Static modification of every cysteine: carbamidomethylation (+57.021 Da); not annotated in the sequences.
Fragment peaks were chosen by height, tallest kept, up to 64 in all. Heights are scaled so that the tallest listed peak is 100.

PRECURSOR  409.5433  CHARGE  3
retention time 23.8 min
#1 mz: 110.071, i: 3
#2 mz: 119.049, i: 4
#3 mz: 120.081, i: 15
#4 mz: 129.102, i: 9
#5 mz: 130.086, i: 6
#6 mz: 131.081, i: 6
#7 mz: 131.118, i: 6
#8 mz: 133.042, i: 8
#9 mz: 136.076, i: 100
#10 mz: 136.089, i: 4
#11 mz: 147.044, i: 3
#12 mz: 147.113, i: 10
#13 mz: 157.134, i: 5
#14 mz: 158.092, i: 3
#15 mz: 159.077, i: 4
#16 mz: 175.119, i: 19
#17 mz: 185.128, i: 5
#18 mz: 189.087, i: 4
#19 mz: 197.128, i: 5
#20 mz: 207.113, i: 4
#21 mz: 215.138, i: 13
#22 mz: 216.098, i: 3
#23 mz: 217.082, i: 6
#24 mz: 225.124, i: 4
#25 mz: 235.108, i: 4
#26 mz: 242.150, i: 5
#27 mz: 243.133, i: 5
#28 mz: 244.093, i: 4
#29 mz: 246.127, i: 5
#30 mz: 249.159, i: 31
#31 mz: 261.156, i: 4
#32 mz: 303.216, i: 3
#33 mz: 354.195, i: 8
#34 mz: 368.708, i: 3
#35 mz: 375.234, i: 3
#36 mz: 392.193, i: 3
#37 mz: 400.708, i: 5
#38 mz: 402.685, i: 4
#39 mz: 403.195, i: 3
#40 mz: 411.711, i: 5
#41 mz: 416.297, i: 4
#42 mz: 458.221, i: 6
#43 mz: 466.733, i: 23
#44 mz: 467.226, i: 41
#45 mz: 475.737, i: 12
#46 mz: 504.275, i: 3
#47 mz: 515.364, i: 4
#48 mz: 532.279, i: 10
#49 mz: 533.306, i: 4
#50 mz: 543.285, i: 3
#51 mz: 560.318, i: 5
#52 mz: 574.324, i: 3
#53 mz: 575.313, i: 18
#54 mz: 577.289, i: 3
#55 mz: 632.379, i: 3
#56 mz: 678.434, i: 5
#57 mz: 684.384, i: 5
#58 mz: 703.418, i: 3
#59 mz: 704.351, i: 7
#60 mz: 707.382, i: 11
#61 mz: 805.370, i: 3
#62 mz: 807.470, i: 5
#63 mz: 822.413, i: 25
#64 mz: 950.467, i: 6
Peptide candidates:
* YIQDFQREK (near certain, 99%)
Monoisotopic mass: 1225.6091 Da; Precursor mass error: -0.9 ppm; Explained intensity: 60%; Bonds covered: 6 of 8; Precursor neutral mass: 1225.608 Da
Marked peaks: 136.076: Imm-Y | 467.226: b7-H2O^2 | 249.159: a2 | 822.413: y6 | 466.733: y7-H2O^2 | 120.081: Imm-F | 475.737: y7^2 | 707.382: y5 | 147.113: y1 | 532.279: y8^2 | 129.102: y1-H2O | 354.195: y5^2 | 130.086: y1-NH3 | 950.467: y7 | 242.150: int. IQ | 411.711: y6^2 | 560.318: y4 | 244.093: int. QD | 403.195: y6-NH3^2 | 216.098: int. QD-CO | 543.285: y4-NH3

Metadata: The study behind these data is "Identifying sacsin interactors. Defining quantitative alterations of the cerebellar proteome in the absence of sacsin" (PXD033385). Organisms in this study: Homo sapiens and Mus musculus. Sample conditions: strain: C57BL/6; material: cerebellum; genotype: Sacs knockout; extract: whole tissue lysate (8 M urea); method: Orbitrap Exploris 480. The protease used was trypsin. Fragmentation = HCD.